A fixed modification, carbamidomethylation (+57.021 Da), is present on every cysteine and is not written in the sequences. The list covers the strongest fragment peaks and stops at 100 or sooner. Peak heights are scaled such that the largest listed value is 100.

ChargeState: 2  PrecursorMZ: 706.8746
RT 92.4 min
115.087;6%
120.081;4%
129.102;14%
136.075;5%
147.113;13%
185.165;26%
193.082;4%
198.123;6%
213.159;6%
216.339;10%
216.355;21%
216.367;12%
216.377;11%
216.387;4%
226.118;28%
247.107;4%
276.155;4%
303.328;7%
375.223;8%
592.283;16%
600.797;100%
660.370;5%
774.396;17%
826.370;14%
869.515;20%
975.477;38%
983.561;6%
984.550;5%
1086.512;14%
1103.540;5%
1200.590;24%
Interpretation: IVPQGEEWVVEK (0.99)
Modifications: none | Formula: C65H101N15O20 | Calculated mass: 1411.7347 Da | Matched intensity: 67% | Residues whose order the peaks leave open: I1-V2, G5-E7, W8-V9
Interpreted peaks:
600.797: y10++
975.477: y8
226.118: int PQ
185.165: a2
1200.590: y10
592.283: y10-NH3++
129.102: y1-H2O
1086.512: y9-NH3
147.113: y1
375.223: y3
198.123: int PQ-CO
213.159: b2
660.370: y5
1103.540: y9
276.155: y2

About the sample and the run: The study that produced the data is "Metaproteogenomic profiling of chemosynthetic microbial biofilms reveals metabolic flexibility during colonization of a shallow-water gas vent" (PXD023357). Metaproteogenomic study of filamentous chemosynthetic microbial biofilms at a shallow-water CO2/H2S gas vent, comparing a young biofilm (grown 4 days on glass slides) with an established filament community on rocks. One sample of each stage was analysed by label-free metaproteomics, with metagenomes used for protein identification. Sample conditions: organism: microbial mat metagenome (Epsilon- and Gammaproteobacteria); material: filamentous microbial biofilm; setting: shallow-water marine gas vent, about 3 m depth; extract: total protein, Laemmli buffer and urea, in-gel trypsin digest; method: label-free nanoLC-MS/MS, C18, Q Exactive HF, data-dependent acquisition. Peptides were produced with trypsin as the protease.